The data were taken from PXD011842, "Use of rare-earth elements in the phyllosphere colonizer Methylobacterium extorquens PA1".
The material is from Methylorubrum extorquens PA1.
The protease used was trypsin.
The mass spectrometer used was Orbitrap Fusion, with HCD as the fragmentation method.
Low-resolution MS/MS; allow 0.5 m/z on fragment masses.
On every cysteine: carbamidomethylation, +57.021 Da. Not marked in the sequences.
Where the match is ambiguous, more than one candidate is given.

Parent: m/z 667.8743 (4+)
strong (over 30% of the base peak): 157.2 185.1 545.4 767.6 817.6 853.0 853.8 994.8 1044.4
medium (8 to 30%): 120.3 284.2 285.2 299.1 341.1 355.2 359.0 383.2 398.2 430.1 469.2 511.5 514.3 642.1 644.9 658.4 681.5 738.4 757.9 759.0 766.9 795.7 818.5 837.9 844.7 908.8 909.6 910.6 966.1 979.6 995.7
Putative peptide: AIVNAIVGLLATGGSTNHAIHIPAMAR
Reliability: 99%
Formula: C117H198N36O33S | Mass error: +1.4 ppm | Explained intensity: 57% | Cleavages seen: 14 of 26 | Source protein: Phosphogluconate dehydratase (edd, A0AAX3WNH0) | Position in protein: 288-314 | Protein's organism: Methylorubrum extorquens | Residues whose order the peaks leave open: A1-I2, G13-H18, A19-H21, P23-R27
Peak annotations: 545.4 (y5), 658.4 (y6), 979.6 (y9), 766.9 (y15++), 817.6 (y16++), 853.0 (y17++), 909.6 (y18++), 966.1 (y19++), 994.8 (y20++), 1044.4 (y21++), 185.1 (b2), 284.2 (b3), 398.2 (b4), 469.2 (b5), 681.5 (b7), 157.2 (a2 or y1-H2O), 738.4 (b8 or y14++), 757.9 (y23+++ or y15-H2O++), 795.7 (y7 or y24+++)